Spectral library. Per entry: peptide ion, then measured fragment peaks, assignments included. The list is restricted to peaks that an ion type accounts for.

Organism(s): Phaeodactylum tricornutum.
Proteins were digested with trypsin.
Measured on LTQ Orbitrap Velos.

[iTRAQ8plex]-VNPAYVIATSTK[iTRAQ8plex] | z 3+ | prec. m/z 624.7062
136.076 / 72 Y immonium
173.092 / 5 int. AT
185.165 / 5 int. VI-CO
213.159 / 4 int. VI
235.145 / 3 int. YV-CO
263.139 / 5 int. YV
305.210 / 10 whole tag
332.159 / 3 int. PAY
397.237 / 8 y5-H2O²⁺
404.278 / 16 b1
451.316 / 35 y1
453.782 / 4 y6-H2O²⁺
518.321 / 61 b2
552.362 / 37 y2
639.395 / 39 y3
686.411 / 82 b4
722.436 / 3 y4-H2O
740.442 / 55 y4
793.468 / 14 y5-H2O
811.479 / 51 y5
821.481 / 10 a5
849.474 / 100 b5
906.553 / 8 y6-H2O
924.564 / 22 y6
948.543 / 90 b6
1023.623 / 6 y7
1061.631 / 10 b7
1132.650 / 4 b8
1186.702 / 3 y8
ID confidence: confident

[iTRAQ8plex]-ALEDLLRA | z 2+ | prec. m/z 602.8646
112.087 / 11 R-NH3 immonium
229.130 / 27 y2-NH3
245.076 / 10 int. ED
246.156 / 16 y2
305.210 / 15 whole tag
342.216 / 8 y3-NH3
348.253 / 8 a1
358.162 / 40 int. LED
359.240 / 12 y3
376.247 / 100 b1
461.342 / 9 a2
472.324 / 99 y4
489.330 / 62 b2
587.349 / 26 y5
618.373 / 12 b3
716.394 / 22 y6
733.401 / 89 b4
829.477 / 82 y7
846.485 / 26 b5
ID confidence: confident

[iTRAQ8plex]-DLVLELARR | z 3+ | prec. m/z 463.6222
102.055 / 6 E immonium
112.087 / 12 R-NH3 immonium
175.119 / 64 y1
258.174 / 42 y4²⁺
305.210 / 7 whole tag
322.694 / 9 y5²⁺
379.238 / 21 y6²⁺
385.230 / 15 y3-NH3
402.257 / 13 y3
420.236 / 100 b1
428.775 / 9 y7²⁺
457.615 / 8 parent-H2O³⁺
485.313 / 46 y8²⁺
498.315 / 22 y4-NH3
505.327 / 12 a2
515.341 / 21 y4
533.321 / 97 b2
604.388 / 10 a3
607.870 / 12 b8²⁺
627.358 / 30 y5-NH3
632.389 / 64 b3
644.383 / 23 y5
740.441 / 33 y6-NH3
745.472 / 14 b4
757.466 / 22 y6
839.505 / 5 y7-NH3
856.531 / 6 y7
874.514 / 16 b5
ID confidence: confident

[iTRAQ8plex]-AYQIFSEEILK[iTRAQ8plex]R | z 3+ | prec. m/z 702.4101
101.071 / 25 Q immonium
102.055 / 10 E immonium
136.076 / 43 Y immonium
175.119 / 56 y1
292.127 / 19 int. YQ
305.209 / 45 whole tag
376.246 / 100 b1
417.295 / 36 y4²⁺
481.815 / 19 y5²⁺
539.308 / 39 b2
589.851 / 14 y7²⁺
590.403 / 10 y2-NH3
607.409 / 10 y2
663.386 / 40 y8²⁺
667.366 / 75 b3
696.418 / 11 parent-H2O³⁺
696.736 / 24 parent-NH3³⁺
719.930 / 32 y9²⁺
720.507 / 17 y3
780.452 / 54 b4
783.960 / 24 y10²⁺
833.585 / 12 y4
865.493 / 58 y11²⁺
927.522 / 11 b5
962.633 / 16 y5
1091.672 / 17 y6
1143.604 / 10 b7
1178.702 / 40 y7
1272.631 / 21 b8
1325.770 / 53 y8
1438.857 / 21 y9
ID confidence: confident

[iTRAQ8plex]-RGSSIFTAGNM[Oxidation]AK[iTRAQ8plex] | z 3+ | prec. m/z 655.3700
305.209 / 24 whole tag
346.701 / 14 b4²⁺
403.244 / 39 b5²⁺
451.314 / 83 y1
476.777 / 78 b6²⁺
518.296 / 68 b7-H2O²⁺
522.352 / 80 y2
527.301 / 100 b7²⁺
553.815 / 36 b8-H2O²⁺
562.819 / 45 b8²⁺
591.331 / 59 b9²⁺
605.388 / 20 y3-CH4SO
634.031 / 59 parent-CH4SO³⁺
648.355 / 77 b10²⁺
649.690 / 22 parent-NH3³⁺
669.387 / 20 y3
721.871 / 18 b11²⁺
776.454 / 28 y5-CH4SO
777.487 / 15 a5
805.479 / 39 b5
840.451 / 27 y5
847.489 / 15 y6-CH4SO
911.486 / 19 y6
924.553 / 16 a6
952.550 / 34 b6
1035.580 / 12 b7-H2O
1053.597 / 20 b7
1096.636 / 19 a8
1124.634 / 20 b8
1181.651 / 21 b9
ID confidence: confident

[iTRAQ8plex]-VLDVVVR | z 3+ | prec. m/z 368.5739
171.149 / 10 int. VV-CO
175.119 / 31 y1
187.108 / 11 int. DV-CO
187.132 / 2 y3²⁺
199.144 / 6 int. VV
201.124 / 5 int. LD-CO
215.103 / 9 int. DV
229.118 / 13 int. LD
236.666 / 2 y4²⁺
257.161 / 14 y2-NH3
274.187 / 23 y2
314.171 / 6 int. DVV
328.187 / 6 int. LDV
356.231 / 5 y3-NH3
373.256 / 55 y3
376.283 / 11 a1
404.278 / 100 b1
472.324 / 57 y4
517.364 / 6 b2
569.341 / 2 y5-H2O
570.323 / 2 y5-NH3
587.351 / 90 y5
632.389 / 29 b3
682.418 / 3 y6-H2O
700.435 / 30 y6
731.455 / 2 b4
ID confidence: confident